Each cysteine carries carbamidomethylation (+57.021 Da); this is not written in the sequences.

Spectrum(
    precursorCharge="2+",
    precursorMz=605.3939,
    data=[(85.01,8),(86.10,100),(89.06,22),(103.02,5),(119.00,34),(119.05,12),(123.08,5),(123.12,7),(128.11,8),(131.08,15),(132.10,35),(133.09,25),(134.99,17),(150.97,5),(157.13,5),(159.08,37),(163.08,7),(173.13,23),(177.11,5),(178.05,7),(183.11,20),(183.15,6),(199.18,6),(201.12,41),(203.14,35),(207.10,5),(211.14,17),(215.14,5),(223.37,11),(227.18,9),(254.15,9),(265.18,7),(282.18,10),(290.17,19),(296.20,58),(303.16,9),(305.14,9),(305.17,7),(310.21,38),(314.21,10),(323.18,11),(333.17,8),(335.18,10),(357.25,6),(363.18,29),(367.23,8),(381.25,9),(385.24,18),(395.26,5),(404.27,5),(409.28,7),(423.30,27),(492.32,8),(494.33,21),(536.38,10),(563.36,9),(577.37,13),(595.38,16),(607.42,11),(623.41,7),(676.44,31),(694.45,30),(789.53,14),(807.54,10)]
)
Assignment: VTIAPLVLLSAL
P(correct): 99%
Modifications: none
Chemical formula: C58H104N12O15
Share of listed intensity explained: 66%
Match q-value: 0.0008
Protein: 26S proteasome regulatory subunit RPN8 (RPN8, Q08723)
Position in protein: 8-19
Organism: Saccharomyces cerevisiae
Observed mass: 1208.773 Da
Specificity: one end was not made by the enzyme
Order not shown by the fragments: V1-T2, P5-L6
Peaks accounted for: 86.10 is imm. L/I; 131.08 is internal SA-CO; 132.10 is y1; 159.08 is internal SA; 173.13 is a2; 183.11 is b2-H2O; 183.15 is internal PL-CO; 199.18 is internal LL-CO; 201.12 is b2; 203.14 is y2; 211.14 is internal PL; 215.14 is internal TI; 227.18 is internal LL; 282.18 is internal IAP; 290.17 is y3; 296.20 is b3-H2O; 310.21 is internal PLV; 314.21 is b3; 357.25 is a4; 367.23 is b4-H2O; 381.25 is internal APLV; 385.24 is b4; 395.26 is internal IAPL; 423.30 is internal PLVL; 536.38 is internal PLVLL; 577.37 is b6-H2O; 595.38 is b6; 623.41 is internal PLVLLS; 676.44 is b7-H2O; 694.45 is b7; 789.53 is b8-H2O; 807.54 is b8

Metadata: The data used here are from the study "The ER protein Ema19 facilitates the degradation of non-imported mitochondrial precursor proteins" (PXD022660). Species in the dataset: Chlamydomonas reinhardtii and Saccharomyces cerevisiae. Sample conditions: material: cell lysate; medium: full medium with 2% glucose; extract: GFP-Trap co-immunoprecipitation, on-bead tryptic digest. Proteolysis was carried out with trypsin. Acquired on Q Exactive HF. These are deconvoluted peaks, so an ion of higher charge, the precursor included, can appear at its 1+ m/z.